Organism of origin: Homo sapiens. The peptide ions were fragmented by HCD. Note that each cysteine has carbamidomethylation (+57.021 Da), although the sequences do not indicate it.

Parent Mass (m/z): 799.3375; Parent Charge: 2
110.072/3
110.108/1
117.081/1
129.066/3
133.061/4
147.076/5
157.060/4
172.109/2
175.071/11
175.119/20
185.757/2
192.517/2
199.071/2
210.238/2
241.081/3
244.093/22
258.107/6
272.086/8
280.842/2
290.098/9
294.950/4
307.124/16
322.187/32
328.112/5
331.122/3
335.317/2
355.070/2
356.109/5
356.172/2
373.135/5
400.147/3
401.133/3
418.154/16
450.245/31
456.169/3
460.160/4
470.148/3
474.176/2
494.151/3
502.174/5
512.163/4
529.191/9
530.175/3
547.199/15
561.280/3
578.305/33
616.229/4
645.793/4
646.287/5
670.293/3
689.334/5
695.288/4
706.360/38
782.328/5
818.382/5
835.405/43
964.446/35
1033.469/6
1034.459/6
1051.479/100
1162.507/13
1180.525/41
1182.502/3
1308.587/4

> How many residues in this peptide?
The peptide is 13 residues long.

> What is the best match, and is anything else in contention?
SSDQESEEQQQFR
Confidence in the match: confident

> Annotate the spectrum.
147.076 is a2, 157.060 is b2-H2O, 175.071 is b2, 175.119 is y1, 244.093 is DQ internal, 258.107 is QE internal, 272.086 is b3-H2O, 290.098 is b3, 322.187 is y2, 331.122 is SDQ internal, 373.135 is DQE internal, 400.147 is b4-H2O, 401.133 is b4-NH3, 418.154 is b4, 450.245 is y3, 529.191 is b5-H2O, 530.175 is b5-NH3, 547.199 is b5, 561.280 is y4-NH3, 578.305 is y4, 645.793 is y10-H2O^2, 689.334 is y5-NH3, 706.360 is y5, 818.382 is y6-NH3, 835.405 is y6, 964.446 is y7, 1033.469 is y8-H2O, 1034.459 is y8-NH3, 1051.479 is y8, 1162.507 is y9-H2O, 1180.525 is y9, 1308.587 is y10

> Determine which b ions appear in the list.
b2, b3, b4 and b5.

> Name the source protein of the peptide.
Calpain-3 (CAPN3, P20807), residues 643 to 655.

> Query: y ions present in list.
y1, y2, y3, y4, y5, y6, y7, y8, y9 and y10.

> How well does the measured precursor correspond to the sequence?
That is an error of -3.0 ppm, since the calculated m/z is 799.3399.